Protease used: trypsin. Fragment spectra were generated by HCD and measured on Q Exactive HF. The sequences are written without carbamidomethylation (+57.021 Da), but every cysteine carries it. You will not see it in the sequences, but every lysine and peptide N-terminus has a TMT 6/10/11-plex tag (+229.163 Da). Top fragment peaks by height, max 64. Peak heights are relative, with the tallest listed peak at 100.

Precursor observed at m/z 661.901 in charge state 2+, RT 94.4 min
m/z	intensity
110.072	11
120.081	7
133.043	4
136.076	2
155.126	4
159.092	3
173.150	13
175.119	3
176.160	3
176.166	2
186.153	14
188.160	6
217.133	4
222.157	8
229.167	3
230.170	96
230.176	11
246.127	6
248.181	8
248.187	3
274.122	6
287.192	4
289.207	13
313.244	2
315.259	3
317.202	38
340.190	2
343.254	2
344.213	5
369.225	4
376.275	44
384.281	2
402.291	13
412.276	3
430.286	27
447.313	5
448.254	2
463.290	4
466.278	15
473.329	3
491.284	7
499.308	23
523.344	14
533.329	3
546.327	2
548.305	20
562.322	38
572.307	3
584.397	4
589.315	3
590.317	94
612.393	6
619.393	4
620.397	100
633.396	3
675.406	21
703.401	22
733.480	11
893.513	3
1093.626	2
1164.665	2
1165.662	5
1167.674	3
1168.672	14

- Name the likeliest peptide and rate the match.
  SLCIPFK, 85%

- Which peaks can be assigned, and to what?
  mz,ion
120.081,immonium F
133.043,immonium C(cam)
230.170,whole tag
246.127,int(LC-CO)
274.122,int(LC)
289.207,a1
317.202,b1
376.275,y1
402.291,a2
412.276,b2-H2O
430.286,b2
523.344,y2
562.322,a3
572.307,b3-H2O
590.317,b3
620.397,y3
675.406,a4
703.401,b4
733.480,y4
893.513,y5

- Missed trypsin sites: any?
  None were missed.

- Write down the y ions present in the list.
  y1, y2, y3, y4 and y5.

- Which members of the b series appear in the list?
  b1, b2, b3 and b4.

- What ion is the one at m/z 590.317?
  m/z 590.317 is identified as b3, representing the first 3 residues (SLC), charge 1+.